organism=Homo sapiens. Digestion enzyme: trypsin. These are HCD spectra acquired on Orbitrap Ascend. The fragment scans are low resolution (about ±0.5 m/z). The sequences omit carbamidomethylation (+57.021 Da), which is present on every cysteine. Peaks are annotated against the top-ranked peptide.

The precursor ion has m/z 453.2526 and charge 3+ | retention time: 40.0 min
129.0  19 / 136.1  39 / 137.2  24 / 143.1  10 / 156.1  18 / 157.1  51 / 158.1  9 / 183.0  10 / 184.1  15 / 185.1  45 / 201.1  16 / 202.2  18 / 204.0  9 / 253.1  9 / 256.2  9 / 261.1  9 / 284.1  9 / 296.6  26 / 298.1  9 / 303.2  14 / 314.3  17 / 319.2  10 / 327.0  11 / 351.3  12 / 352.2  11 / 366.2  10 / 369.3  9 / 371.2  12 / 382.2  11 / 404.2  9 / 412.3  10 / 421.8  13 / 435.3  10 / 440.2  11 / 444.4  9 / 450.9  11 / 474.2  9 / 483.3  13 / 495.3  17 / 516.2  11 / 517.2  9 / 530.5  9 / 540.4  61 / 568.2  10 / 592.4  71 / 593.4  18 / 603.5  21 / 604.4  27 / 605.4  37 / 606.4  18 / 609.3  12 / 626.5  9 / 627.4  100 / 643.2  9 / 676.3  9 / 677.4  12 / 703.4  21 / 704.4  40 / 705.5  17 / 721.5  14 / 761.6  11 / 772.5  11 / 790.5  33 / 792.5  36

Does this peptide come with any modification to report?
Yes. To be listed: a heavy SILAC label on R13.

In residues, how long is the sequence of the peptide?
Number of residues: 13.

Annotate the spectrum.
412.3 y3 | 483.3 y4 | 540.4 y5 | 627.4 y6 | 314.3 y6^2+ | 790.5 y7 | 495.3 y9^2+ | 369.3 b4 | 440.2 b5 | 366.2 b7^2+ | 351.3 b4-H2O | 157.1 a2 | 185.1 y1 or b2 | 136.1 immonium Y

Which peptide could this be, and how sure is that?
ALIAAQYSGAQVR[Label:13C(6)15N(4)]
Confidence: 99%

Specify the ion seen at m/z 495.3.
The peak at m/z 495.3 comes from y9^2+, that is, the last 9 residues (AQYSGAQVR), charge 2+.